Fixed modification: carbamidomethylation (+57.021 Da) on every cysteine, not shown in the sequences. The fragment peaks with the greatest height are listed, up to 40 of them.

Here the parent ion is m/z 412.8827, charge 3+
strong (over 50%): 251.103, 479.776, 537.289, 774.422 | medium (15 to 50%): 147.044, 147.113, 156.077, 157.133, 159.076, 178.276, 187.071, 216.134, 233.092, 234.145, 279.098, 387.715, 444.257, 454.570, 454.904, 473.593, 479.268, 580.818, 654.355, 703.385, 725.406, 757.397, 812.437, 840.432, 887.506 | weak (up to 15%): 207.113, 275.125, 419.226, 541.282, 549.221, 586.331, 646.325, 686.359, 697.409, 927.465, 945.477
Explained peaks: 147.113 [y1 +K]; 234.145 [y2 +S]; 419.226 [y4 +GQ]; 703.385 [y6 +RQ]; 774.422 [y7 +A]; 387.715 [y7(2+)]; 887.506 [y8 +I]; 444.257 [y8(2+)]; 479.776 [y9(2+) +A]; 537.289 [y10(2+) +D]; 279.098 [b2 +YD]; 216.134 [y2-H2O]; 686.359 [y6-NH3]; 757.397 [y7-NH3]; 251.103 [a2]; 159.076 [internal DA-CO]; 187.071 [internal DA]
Peptide: YDAIARQGQSK (near certain)
Modified residues: none | Elemental formula: C52H85N17O18 | Precursor mass error: +0.3 ppm | Intensity explained: 59% | Bond coverage: 8 of 10 | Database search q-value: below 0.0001

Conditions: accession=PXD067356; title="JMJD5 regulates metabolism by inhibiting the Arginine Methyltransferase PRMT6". Species listed for the study: Homo sapiens and Mus musculus. Experimental condition: genotype: JMJD5 wild type. The digestion used trypsin. The instrument in this experiment was Orbitrap Fusion Lumos; ions were fragmented by HCD.